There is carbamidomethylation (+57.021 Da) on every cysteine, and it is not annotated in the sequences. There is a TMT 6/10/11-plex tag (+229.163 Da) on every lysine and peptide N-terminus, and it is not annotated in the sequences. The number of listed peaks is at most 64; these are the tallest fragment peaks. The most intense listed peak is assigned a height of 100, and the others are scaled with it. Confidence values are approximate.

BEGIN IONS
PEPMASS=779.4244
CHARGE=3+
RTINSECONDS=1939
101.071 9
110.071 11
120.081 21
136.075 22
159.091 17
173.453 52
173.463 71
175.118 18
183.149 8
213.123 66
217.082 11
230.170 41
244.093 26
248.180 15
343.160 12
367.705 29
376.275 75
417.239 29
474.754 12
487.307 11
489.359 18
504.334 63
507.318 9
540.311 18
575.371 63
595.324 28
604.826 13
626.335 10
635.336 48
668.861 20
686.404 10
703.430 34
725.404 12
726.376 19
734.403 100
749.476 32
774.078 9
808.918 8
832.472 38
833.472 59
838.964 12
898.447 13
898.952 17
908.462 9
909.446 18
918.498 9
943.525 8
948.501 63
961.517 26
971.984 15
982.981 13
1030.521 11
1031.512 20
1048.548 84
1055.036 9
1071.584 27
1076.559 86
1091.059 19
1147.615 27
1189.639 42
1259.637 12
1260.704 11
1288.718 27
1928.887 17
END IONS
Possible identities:
  FGSNVVDQLVSEEQAQK: 99%
Calculated monoisotopic mass: 2335.2425 Da
Backbone bonds with an ion: 13 of 16
Source protein: Ciliary microtubule inner protein 4 (CIMIP4, O43247)
Residues: 150-166
Observed mass: 2335.251 Da
Interpreted peaks:
m/z 101.071: imm Q
m/z 120.081: imm F
m/z 217.082: internal SE
m/z 230.170: intact tag
m/z 244.093: internal DQ
m/z 343.160: internal VDQ
m/z 376.275: y1
m/z 487.307: y2-NH3
m/z 504.334: y2
m/z 575.371: y3
m/z 635.336: b4
m/z 686.404: y4-NH3
m/z 703.430: y4
m/z 734.403: b5
m/z 832.472: y5
m/z 833.472: b6
m/z 948.501: b7
m/z 961.517: y6
m/z 1031.512: y7-NH3
m/z 1048.548: y7
m/z 1076.559: b8
m/z 1147.615: y8
m/z 1189.639: b9
m/z 1260.704: y9
m/z 1288.718: b10

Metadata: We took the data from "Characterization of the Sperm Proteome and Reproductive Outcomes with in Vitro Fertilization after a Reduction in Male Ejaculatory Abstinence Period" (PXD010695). Sample source (organism): Homo sapiens. Experimental condition: material: sperm from semen; clinical group: normal. The enzyme used for digestion was trypsin. MS2 spectra: HCD, acquired on Orbitrap Fusion.